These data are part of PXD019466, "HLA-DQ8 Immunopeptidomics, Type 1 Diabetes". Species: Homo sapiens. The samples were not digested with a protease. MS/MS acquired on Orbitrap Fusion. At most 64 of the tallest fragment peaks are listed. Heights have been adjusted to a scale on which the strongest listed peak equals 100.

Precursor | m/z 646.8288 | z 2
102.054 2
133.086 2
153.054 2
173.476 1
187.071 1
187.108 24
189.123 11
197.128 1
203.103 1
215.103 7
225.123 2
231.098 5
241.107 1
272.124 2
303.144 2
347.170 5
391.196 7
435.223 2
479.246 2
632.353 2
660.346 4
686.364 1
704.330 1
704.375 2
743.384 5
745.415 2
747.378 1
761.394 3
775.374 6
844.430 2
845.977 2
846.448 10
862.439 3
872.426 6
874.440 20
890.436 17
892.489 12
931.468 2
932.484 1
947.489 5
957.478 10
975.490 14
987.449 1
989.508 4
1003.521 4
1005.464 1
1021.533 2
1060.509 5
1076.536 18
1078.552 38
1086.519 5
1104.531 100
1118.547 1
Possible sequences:
- DVGEFRAVTELG (99%)
Mods: none
Monoisotopic mass: 1291.6408 Da
Precursor mass error: +1.7 ppm
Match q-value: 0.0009
Ions assigned:
102.054 2 imm(E)
133.086 2 unassigned
153.054 2 unassigned
173.476 1 unassigned
187.071 1 internal-GE
187.108 24 a2
189.123 11 y2
197.128 1 unassigned
203.103 1 internal-TE-CO
215.103 7 b2
225.123 2 unassigned
231.098 5 internal-TE
241.107 1 unassigned
272.124 2 b3
303.144 2 unassigned
347.170 5 unassigned
391.196 7 unassigned
435.223 2 unassigned
479.246 2 b9-H2O(2+)
632.353 2 unassigned
660.346 4 unassigned
686.364 1 unassigned
704.330 1 b6
704.375 2 unassigned
743.384 5 unassigned
745.415 2 y7
747.378 1 a7
761.394 3 unassigned
775.374 6 b7
844.430 2 unassigned
845.977 2 unassigned
846.448 10 a8
862.439 3 unassigned
872.426 6 unassigned
874.440 20 b8
890.436 17 unassigned
892.489 12 y8
931.468 2 unassigned
932.484 1 unassigned
947.489 5 a9
957.478 10 b9-H2O
975.490 14 b9
987.449 1 unassigned
989.508 4 unassigned
1003.521 4 y9-H2O
1005.464 1 unassigned
1021.533 2 y9
1060.509 5 unassigned
1076.536 18 a10
1078.552 38 y10
1086.519 5 b10-H2O
1104.531 100 b10
1118.547 1 unassigned